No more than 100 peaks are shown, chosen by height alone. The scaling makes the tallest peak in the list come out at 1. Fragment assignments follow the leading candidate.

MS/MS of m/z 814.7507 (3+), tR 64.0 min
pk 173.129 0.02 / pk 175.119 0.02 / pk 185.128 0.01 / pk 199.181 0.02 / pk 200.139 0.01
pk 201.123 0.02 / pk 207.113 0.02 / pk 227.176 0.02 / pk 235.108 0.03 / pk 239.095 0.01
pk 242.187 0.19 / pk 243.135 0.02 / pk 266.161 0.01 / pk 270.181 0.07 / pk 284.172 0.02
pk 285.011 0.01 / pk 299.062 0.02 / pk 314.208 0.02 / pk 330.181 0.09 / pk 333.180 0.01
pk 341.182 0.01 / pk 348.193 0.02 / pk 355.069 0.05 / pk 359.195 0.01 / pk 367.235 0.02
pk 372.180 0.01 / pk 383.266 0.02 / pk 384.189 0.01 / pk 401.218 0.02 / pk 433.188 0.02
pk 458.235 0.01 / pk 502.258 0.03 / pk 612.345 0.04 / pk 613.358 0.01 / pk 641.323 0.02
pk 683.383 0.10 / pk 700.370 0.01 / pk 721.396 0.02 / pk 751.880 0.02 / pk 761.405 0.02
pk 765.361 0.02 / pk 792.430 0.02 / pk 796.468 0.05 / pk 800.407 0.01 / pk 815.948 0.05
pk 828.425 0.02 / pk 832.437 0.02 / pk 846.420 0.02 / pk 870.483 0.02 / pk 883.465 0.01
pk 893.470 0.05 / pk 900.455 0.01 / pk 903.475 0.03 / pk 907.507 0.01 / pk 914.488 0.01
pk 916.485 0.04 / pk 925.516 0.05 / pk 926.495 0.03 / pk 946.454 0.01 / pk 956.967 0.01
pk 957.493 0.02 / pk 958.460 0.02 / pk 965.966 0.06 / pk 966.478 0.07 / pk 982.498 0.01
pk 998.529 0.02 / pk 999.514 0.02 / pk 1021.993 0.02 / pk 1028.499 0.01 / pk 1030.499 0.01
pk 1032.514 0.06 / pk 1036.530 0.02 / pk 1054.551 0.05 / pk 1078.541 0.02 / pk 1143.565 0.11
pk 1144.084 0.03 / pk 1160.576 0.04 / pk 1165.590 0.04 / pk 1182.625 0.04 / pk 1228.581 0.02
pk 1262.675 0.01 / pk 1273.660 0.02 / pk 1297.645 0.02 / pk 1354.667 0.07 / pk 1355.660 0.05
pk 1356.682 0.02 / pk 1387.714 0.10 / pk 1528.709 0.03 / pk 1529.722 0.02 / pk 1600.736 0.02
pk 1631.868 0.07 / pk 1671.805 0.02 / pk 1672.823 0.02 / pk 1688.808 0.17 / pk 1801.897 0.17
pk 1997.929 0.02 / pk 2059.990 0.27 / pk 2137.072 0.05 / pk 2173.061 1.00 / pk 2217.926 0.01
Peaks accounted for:
175.119 y_1 +R
401.218 y_3 +PE
502.258 y_4 +T
914.488 y_8
1387.714 y_12
751.880 y_13^2 +D
1688.808 y_15 +GE
1801.897 y_16 +L
965.966 y_17^2 +E
2059.990 y_18 +E
1030.499 y_18^2
2173.061 y_19 +L
1143.565 y_20^2 +I
270.181 b_2 +[+57.0215]-VI
383.266 b_3 +L
700.370 b_12^2
384.189 y_3-17
1182.625 y_10-17
1671.805 y_15-17
956.967 y_17-18^2
1021.993 y_18-17^2
1078.541 y_19-17^2
242.187 a_2
199.181 internal IL-28
227.176 internal IL
243.135 internal LE
372.180 internal LEE
Interpretation: [+57.0215]-VILEELGEDTSREGLLETPER
Confidence in the match: strong
Modifications: carbamidomethylation on the N-terminus | Precursor error: +0.7 ppm | Cleavages seen: 13 of 20 | From protein: GTP cyclohydrolase 1 (CAALFM_C504720CA, A0A1D8PP19) | Measured neutral mass: 2441.230 Da | Residues whose order the peaks leave open: G7-E8, T10-R12, G14-E17, P19-E20

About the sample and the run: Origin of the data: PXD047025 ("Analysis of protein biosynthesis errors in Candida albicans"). Species: Candida albicans. Sample details: strain: T0; genotype: wild type; material: cells; medium: YPD; time: exponential phase (OD 1.0-1.5). Cleavage enzyme: trypsin. Recorded on Q Exactive.